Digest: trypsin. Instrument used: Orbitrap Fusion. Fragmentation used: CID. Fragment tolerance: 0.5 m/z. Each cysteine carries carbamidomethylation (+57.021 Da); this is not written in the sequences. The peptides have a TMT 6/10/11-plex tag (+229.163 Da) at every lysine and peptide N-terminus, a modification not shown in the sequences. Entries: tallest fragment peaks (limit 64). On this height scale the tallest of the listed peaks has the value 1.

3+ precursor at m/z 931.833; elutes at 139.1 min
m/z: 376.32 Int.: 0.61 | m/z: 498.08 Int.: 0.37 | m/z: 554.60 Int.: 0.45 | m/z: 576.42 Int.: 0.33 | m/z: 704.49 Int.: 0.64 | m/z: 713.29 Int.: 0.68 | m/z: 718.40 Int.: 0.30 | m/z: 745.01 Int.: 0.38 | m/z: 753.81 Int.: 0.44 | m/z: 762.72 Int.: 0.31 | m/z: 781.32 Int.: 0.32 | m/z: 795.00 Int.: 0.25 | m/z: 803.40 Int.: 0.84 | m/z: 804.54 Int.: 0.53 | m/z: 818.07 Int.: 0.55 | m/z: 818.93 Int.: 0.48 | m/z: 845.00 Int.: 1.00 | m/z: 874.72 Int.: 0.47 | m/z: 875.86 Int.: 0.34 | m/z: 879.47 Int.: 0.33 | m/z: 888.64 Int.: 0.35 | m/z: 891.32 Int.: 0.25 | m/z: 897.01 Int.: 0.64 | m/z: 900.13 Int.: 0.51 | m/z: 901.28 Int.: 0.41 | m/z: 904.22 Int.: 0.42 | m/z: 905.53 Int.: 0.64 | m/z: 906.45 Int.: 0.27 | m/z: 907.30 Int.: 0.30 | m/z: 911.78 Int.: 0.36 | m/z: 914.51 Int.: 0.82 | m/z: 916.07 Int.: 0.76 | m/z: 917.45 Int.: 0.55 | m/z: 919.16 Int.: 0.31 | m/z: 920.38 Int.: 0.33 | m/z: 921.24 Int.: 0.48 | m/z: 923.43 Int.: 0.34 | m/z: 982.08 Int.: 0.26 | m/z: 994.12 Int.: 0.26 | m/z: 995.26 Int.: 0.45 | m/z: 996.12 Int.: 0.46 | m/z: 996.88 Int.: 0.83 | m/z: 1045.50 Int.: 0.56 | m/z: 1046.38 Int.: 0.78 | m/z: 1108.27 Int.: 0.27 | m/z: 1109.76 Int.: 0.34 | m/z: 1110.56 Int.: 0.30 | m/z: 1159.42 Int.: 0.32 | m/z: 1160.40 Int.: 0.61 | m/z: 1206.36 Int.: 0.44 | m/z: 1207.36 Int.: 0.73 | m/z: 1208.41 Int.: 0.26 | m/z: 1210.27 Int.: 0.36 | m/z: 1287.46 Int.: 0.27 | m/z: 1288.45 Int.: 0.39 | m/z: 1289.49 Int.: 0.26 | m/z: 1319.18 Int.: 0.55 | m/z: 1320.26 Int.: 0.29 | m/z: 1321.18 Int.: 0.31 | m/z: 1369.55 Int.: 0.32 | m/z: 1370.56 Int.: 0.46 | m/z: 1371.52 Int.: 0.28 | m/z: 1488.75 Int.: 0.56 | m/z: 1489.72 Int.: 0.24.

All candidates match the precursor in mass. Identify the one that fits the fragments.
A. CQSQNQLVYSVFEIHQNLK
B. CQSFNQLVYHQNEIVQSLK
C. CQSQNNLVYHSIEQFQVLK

Choice B (CQSFNQLVYHQNEIVQSLK).

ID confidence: almost certain, 99%
Explained peaks:
y1 376.32
y3 576.42
y4 704.49
y10++ 713.29
b10++ 753.81
y5 803.40
y5 isotope 804.54
b11++ 818.07
b14++ 996.12
y7 or b15++ 1045.50
b16++ 1109.76
y8 1159.42
y9 1287.46
b9 1369.55